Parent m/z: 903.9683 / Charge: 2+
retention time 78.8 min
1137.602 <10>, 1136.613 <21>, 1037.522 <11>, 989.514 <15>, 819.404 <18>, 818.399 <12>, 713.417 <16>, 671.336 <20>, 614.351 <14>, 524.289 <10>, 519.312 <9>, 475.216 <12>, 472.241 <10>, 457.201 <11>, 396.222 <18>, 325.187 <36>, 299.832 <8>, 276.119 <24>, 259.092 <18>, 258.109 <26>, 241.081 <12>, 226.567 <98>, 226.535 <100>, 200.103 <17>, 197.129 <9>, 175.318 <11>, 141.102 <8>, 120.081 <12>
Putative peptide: LTGKDVVFEFPVQAQE
ID confidence: 90%
Modified residues: none
Elemental formula: C83H127N19O26
Theoretical neutral mass: 1805.9200 Da
Precursor mass error: +1.2 ppm
Matched intensity: 45%
Observed mass: 1805.922 Da
Fragment ions:
* 325.187 = internal PVQ
* 258.109 = y2-H2O
* 276.119 = y2
* 1136.613 = b10
* 671.336 = y6
* 259.092 = y2-NH3
* 396.222 = internal PVQA
* 713.417 = b7
* 989.514 = b9
* 614.351 = b6
* 475.216 = y4
* 120.081 = imm. F
* 818.399 = y7
* 457.201 = y4-H2O
* 197.129 = b2-H2O

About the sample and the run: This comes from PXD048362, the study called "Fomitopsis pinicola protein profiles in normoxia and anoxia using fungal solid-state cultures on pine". Source organism: Fomitopsis pinicola. Digestion: trypsin. Acquired on Orbitrap Exploris 480.